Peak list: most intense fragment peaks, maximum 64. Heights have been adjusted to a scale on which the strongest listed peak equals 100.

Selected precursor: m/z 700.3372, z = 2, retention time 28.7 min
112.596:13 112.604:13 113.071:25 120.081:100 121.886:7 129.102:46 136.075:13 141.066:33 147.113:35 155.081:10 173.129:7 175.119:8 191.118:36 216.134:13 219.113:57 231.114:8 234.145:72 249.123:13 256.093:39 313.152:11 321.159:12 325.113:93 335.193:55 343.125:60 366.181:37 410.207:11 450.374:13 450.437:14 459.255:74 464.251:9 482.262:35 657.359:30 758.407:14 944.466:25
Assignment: (+26)-GGDSIGETPTPGASK [90%]
Modified residues: an acetaldehyde adduct on the N-terminus; Source protein: Splicing factor 3B subunit 1 (SF3B1, O75533); Protein positions: 319-333; Observed mass: 1398.660 Da; Order not fixed by the main ion series: G1-G2, G6-E7, P9-T10, P11-A13
Interpreted peaks:
a2+ 113.07
y1-H2O+ 129.10
b2+ 141.07
y1+ 147.11
int. PG 155.08
y2-H2O+ 216.13
y2+ 234.15
b3+ 256.09
int. PGAS 313.15
b4-H2O+ 325.11
b4+ 343.13
y5+ 459.26
y7+ 657.36
y8+ 758.41
y10+ 944.47

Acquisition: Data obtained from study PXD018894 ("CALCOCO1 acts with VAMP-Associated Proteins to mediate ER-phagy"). Sample organism: Homo sapiens. Recorded for this sample: strain: Flp-In T-REx HEK293; material: cell lysate; genotype: stable expression of EGFP-CALCOCO1; treatment: bait: EGFP-CALCOCO1; extract: GFP immunoprecipitate. Peptides were produced with trypsin as the protease. Instrument: Q Exactive; fragmentation: HCD.